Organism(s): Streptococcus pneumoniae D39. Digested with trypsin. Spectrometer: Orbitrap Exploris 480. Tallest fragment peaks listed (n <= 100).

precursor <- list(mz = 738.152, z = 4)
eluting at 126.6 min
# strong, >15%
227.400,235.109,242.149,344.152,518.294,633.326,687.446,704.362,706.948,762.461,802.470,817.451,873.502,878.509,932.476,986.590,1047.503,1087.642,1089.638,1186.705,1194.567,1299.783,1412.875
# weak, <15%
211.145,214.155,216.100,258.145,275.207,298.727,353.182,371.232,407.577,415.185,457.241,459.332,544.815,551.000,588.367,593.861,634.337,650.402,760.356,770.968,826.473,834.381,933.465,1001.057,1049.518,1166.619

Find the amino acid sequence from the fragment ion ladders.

Neutral mass 2948.579 Da (precursor m/z 738.152, 4+).

y series, read from the C-terminus, starting from water plus a proton (19.018):
y2 275.207: +256.189 = possibly K + K
y4 459.332: +184.125 = a gap that may be A + L/I (this step gives no order)
y5 588.367: +129.035 = E
y6 687.446: +99.079 = V
y7 802.470: +115.024 = D
y8 873.502: +71.032 = A
y9 986.590: +113.088 = L/I
y10 1087.642: +101.052 = T
y11 1186.705: +99.063 = V
y12 1299.783: +113.078 = L/I
y13 1412.875: +113.092 = L/I
From the last y ion to the intact peptide (MH+): 1536.71 = a stretch of undetermined residues

b series read N-terminus first; origin at a proton (1.007):
b2 258.145: +257.138 = a gap that may be E + K, or R + T (this step gives no order)
b3 371.232: +113.087 = L/I
b4 518.294: +147.062 = F
b5 633.326: +115.032 = D
b6 704.362: +71.036 = A
b7 817.451: +113.089 = L/I
b8 932.476: +115.025 = D
b9 1047.503: +115.027 = D
b10 1194.567: +147.064 = F

Given the precursor mass, the b ion at 1194.567 and the y ion at 1412.875 break bonds that are 343.15 apart: a stretch of undetermined residues

So far the sequence reads [257.138]LFDALDDF[343.15]LLVTLADVE[184.125][256.189], with masses in place of the unread parts. L = Leu or Ile.

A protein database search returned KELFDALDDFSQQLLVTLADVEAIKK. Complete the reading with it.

Gap 257.138 -> KE (257.138)
Gap 343.15 -> SQQ (343.149)
Gap 184.125 -> AI (184.121)
Gap 256.189 -> KK (256.190)
Whole peptide: calculated 2948.575 Da, measured 2948.579.

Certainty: firm
Matched peaks: 275.207 (y2), 459.332 (y4), 588.367 (y5), 687.446 (y6), 802.470 (y7), 873.502 (y8), 986.590 (y9), 1087.642 (y10), 1186.705 (y11), 593.861 (y11++), 1299.783 (y12), 650.402 (y12++), 1412.875 (y13), 706.948 (y13++), 770.968 (y14++), 878.509 (y16++), 258.145 (b2), 371.232 (b3), 518.294 (b4), 633.326 (b5), 704.362 (b6), 817.451 (b7), 932.476 (b8), 1047.503 (b9), 1194.567 (b10), 762.461 (y14-NH3++), 826.473 (y15-NH3++), 1001.057 (y18-NH3++), 760.356 (b13-H2O++), 214.155 (internal QL-CO), 216.100 (internal SQ), 235.109 (internal FS), 242.149 (internal QL), 415.185 (internal DALD), 457.241 (internal SQQL)